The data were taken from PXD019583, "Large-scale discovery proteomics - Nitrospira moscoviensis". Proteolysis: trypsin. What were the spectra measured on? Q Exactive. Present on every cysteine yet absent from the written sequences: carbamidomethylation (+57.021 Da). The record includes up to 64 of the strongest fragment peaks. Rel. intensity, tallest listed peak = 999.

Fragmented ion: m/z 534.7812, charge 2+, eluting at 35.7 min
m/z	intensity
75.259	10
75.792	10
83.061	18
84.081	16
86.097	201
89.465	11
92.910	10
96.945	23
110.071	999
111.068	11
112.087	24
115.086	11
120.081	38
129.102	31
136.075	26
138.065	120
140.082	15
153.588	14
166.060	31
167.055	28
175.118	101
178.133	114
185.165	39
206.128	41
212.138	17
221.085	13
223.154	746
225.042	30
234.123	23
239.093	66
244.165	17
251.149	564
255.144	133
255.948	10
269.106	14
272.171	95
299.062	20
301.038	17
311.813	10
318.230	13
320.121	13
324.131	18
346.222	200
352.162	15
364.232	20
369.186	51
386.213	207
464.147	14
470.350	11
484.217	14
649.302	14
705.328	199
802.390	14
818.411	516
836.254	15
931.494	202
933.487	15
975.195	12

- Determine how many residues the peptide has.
  9 residues in total.

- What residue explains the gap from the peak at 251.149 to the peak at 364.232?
  Gap: 113.083 | Match: leucine or isoleucine (L/I) | Residue mass: 113.084

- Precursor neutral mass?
  First m/z − 1.00728, then × 2: 1067.548 Da.

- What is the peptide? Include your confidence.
  HLLGFDNPR (prob. 99%)

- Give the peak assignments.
  175.118 y1 | 272.171 y2 | 386.213 y3 | 705.328 y6 | 818.411 y7 | 931.494 y8 | 251.149 b2 | 364.232 b3 | 255.144 y2-NH3 | 369.186 y3-NH3 | 484.217 y4-NH3 | 346.222 b3-H2O | 223.154 a2 | 320.121 int(GFD) | 86.097 imm L/I | 110.071 imm H | 112.087 imm R-NH3 | 120.081 imm F

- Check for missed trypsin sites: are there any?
  It has none.